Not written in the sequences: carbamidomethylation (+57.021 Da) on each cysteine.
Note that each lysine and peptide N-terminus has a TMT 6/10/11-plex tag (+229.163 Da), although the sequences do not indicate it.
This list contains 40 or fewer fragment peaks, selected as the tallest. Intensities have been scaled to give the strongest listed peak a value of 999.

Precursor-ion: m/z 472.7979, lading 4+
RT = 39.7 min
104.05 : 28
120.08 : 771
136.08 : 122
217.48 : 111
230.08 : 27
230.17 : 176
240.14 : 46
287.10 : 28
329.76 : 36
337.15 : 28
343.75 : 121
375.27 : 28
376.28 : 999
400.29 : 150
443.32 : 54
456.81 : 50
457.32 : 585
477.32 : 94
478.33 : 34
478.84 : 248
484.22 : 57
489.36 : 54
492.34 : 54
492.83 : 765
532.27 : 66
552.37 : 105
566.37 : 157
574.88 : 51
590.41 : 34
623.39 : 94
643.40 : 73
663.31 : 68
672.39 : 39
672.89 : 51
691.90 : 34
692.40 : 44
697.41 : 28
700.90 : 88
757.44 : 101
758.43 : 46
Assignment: KVINAFND(-h2o)GLK, strong
Formula: C79[13C]12H149N18[15N]3O21
Precursor error: +3.9 ppm
Matched intensity: 70%
Precursor neutral mass: 1887.162 Da
Order not shown by the fragments: K1-V2, D8-G9
Labelled peaks:
104.05 : 28 unassigned
120.08 : 771 F immonium
136.08 : 122 unassigned
217.48 : 111 unassigned
230.08 : 27 unassigned
230.17 : 176 tag ion
240.14 : 46 unassigned
287.10 : 28 unassigned
329.76 : 36 unassigned
337.15 : 28 unassigned
343.75 : 121 b2(2+)
375.27 : 28 unassigned
376.28 : 999 y1
400.29 : 150 b3(2+)
443.32 : 54 unassigned
456.81 : 50 unassigned
457.32 : 585 b4(2+)
477.32 : 94 unassigned
478.33 : 34 unassigned
478.84 : 248 unassigned
484.22 : 57 unassigned
489.36 : 54 y2
492.34 : 54 unassigned
492.83 : 765 b5(2+)
532.27 : 66 unassigned
552.37 : 105 unassigned
566.37 : 157 b6(2+)
574.88 : 51 unassigned
590.41 : 34 unassigned
623.39 : 94 b7(2+)
643.40 : 73 y4
663.31 : 68 unassigned
672.39 : 39 unassigned
672.89 : 51 unassigned
691.90 : 34 unassigned
692.40 : 44 unassigned
697.41 : 28 unassigned
700.90 : 88 unassigned
757.44 : 101 y5
758.43 : 46 unassigned

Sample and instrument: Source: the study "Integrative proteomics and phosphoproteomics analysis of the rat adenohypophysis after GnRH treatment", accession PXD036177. The sample is from Rattus norvegicus. Recorded for this sample: material: adenohypophysis; multiplexed conditions: negative control and GnRH (gonadorelin) treated. For digestion, trypsin was used. Mass spectrometer: Q Exactive HF. Fragmentation method: HCD.